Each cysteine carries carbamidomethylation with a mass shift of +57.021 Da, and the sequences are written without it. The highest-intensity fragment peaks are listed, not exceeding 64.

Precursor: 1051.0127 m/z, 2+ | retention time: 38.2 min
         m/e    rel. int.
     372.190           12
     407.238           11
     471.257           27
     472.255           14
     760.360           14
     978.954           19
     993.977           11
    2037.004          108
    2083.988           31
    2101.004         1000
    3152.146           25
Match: NKEVVYSCVVYHESM[Oxidation]IK, probability 90%
Molecular formula: C92H145N23O29S2
Cleavages seen: 5 of 16
Annotated peaks: 372.190: b3 | 407.238: y3 | 471.257: b4 | 760.360: y6 | 993.977: y16(2+) | 2101.004: prec

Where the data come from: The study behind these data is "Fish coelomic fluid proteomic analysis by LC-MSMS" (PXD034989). The study characterises the proteome of rainbow trout coelomic fluid and looks for proteins that explain why salmonid eggs stay viable after ovulation. Coelomic fluid from three salmonid species was compared with ovarian fluid from non-salmonid fishes. Rainbow trout coelomic fluid was also fractionated by gel filtration and anion exchange, and the fractions that preserved egg viability were analysed. The sample was digested using trypsin. Acquisition instrument: timsTOF Pro.